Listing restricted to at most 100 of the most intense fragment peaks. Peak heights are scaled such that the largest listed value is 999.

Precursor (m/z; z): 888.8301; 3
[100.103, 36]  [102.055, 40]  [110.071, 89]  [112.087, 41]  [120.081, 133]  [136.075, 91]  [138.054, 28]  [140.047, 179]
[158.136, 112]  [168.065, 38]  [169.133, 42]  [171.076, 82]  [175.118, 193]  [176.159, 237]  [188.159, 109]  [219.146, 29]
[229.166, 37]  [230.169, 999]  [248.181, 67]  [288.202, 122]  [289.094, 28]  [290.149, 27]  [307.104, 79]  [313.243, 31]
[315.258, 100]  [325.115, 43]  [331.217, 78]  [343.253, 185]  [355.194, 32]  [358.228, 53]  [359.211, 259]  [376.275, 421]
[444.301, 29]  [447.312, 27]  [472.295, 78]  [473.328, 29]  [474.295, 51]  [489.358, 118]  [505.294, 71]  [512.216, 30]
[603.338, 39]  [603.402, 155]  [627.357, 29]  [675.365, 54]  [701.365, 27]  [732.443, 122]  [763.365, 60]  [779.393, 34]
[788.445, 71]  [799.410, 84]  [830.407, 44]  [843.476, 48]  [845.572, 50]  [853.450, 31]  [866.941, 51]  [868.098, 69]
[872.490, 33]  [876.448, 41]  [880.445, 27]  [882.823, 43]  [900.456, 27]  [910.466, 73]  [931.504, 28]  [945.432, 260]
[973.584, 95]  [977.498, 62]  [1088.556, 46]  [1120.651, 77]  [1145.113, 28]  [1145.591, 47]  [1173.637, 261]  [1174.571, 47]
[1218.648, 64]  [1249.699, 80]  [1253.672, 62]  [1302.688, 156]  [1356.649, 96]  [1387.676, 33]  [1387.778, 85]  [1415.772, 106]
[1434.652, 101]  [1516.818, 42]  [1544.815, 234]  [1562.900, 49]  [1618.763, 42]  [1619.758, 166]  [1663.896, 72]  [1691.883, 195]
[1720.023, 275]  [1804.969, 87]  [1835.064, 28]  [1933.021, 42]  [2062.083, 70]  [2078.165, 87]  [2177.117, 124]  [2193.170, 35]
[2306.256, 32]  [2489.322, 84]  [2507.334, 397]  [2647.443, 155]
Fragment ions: 230.169 intact tag | 376.275 y1 | 1720.023 y10 | 945.432 b6 | 359.211 b1 | 1544.815 b9 | 1691.883 b10 | 1302.688 b7 | 603.402 y3 | 120.081 Imm-F | 732.443 y4 | 489.358 y2 | 1415.772 b8 | 973.584 y6 | 1804.969 b11 | 1387.778 a8 | 1249.699 y8 | 331.217 a1 | 472.295 b2 | 1120.651 y7 | 1663.896 a10 | 2062.083 b13 | 843.476 y5-17 | 1088.556 b14^2+ | 830.407 b5 | 882.823 p-18^3+ | 1516.818 a9 | 1933.021 b12 | 102.055 Imm-E | 2193.170 y14 | 2306.256 y15 | 444.301 a2 | 1835.064 y11 | 701.365 b4
Possible sequences:
1) (tmt)-EIDNEDK(tmt)IEFIQENLK(tmt), 0.99
Elemental formula: C110[13C]12H197N24[15N]3O38
Calculated mass: 2663.4626 Da
Precursor mass error: +2.2 ppm
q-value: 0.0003
From protein: Tropomyosin (NEMVEDRAFT_v1g210012, A7SC63)
Protein positions: 182-197
Protein's organism: Nematostella vectensis
Order not shown by the fragments: D3-N4

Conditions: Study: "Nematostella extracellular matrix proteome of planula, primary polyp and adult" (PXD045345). Source organism: Nematostella vectensis. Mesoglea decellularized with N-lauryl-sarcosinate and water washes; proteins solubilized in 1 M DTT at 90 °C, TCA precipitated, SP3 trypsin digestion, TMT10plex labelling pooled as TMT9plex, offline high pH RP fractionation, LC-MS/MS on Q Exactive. Sample conditions: material: decellularized mesoglea (extracellular matrix). Enzyme: trypsin. Source instrument: Q Exactive.